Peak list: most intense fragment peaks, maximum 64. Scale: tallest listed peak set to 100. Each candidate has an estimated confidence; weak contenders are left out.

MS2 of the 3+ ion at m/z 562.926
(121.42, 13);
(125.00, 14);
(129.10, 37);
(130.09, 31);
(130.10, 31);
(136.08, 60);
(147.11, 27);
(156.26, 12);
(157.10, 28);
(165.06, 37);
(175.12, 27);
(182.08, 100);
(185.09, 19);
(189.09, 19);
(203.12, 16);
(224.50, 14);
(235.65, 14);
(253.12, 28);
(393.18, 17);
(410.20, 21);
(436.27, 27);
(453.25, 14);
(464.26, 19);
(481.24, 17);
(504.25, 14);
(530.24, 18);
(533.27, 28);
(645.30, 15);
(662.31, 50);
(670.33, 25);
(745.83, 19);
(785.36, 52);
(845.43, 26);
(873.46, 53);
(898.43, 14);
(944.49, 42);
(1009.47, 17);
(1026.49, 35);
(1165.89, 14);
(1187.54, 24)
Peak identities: 147.11 = y1; 533.27 = y4; 670.33 = y5; 785.36 = y6; 393.18 = y6++; 898.43 = y7; 1187.54 = y10; 745.83 = y13++; 129.10 = y1-H2O; 130.09 = y1-NH3
Ranked matches:
1. VPSSESDSLN[+0.9840]HWAEK, very strong
PTMs: deamidation on N10
Monoisotopic mass: 1685.7533 Da
Matched intensity: 25%
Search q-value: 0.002
Residues the ladder does not order: V1-P2, S3-E5, S6-S8, W12-E14

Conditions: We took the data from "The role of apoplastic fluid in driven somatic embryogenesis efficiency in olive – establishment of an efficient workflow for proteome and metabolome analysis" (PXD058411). The analysed material came from Olea europaea subsp. europaea. Conditions of this sample: strain: cultivar Galega vulgar, embryogenic line; material: conditioned culture medium (secretome). Proteolysis: trypsin. Instrument of acquisition: Orbitrap Exploris 240.